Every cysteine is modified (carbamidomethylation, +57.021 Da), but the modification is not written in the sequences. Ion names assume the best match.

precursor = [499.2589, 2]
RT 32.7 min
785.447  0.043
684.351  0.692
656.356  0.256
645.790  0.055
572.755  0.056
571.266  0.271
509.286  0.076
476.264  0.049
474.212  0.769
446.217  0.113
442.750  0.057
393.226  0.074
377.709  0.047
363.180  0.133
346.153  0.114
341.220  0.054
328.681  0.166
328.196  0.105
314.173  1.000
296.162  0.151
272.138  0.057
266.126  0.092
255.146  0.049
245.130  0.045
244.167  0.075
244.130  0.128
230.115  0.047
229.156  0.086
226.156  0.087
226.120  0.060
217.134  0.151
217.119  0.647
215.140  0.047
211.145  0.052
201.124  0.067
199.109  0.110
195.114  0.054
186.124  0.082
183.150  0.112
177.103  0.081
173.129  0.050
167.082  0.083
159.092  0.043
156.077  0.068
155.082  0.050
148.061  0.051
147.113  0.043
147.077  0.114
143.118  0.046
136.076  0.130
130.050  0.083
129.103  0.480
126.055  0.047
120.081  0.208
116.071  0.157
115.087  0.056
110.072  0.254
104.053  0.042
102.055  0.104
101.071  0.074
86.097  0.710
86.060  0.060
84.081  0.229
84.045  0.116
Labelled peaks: y2 217.119, y3 314.173, b3 346.153, b4 474.212, b5 571.266, b6 684.351, y1-18 102.055, y2-18 199.109, y3-18 296.162, a1 84.045, a4 446.217, a6 656.356, internal-PL-28 183.150, internal-PP 195.114, internal-PL 211.145, internal-QP 226.120, internal-HQ 266.126, internal-PHQ 363.180, internal-HQPL 476.264, L/I immonium 86.097, Q immonium 101.071, H immonium 110.072
Ranked matches: {"[Gln->pyro-Glu]-QPHQPLPPT": "99%"}
Modifications: cyclisation to pyroglutamate on the N-terminus | Formula: C46H68N12O13 | Precursor error: +0.4 ppm | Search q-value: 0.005 | Organism: Bos taurus

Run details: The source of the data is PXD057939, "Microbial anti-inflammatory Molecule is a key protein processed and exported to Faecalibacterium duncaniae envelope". Source organism: Faecalibacterium duncaniae. The study characterises the localisation and processing of the anti-inflammatory protein MAM in Faecalibacterium duncaniae A2-165. Culture supernatant peptides were sampled across growth (6, 9, 18, 25 h; four replicate cultures), and envelope and cytoplasmic fractions and a LiCl surface extract were profiled by proteomics. The experiment did not involve protease digestion of the sample. MS/MS on Orbitrap Fusion Lumos, fragmentation by HCD.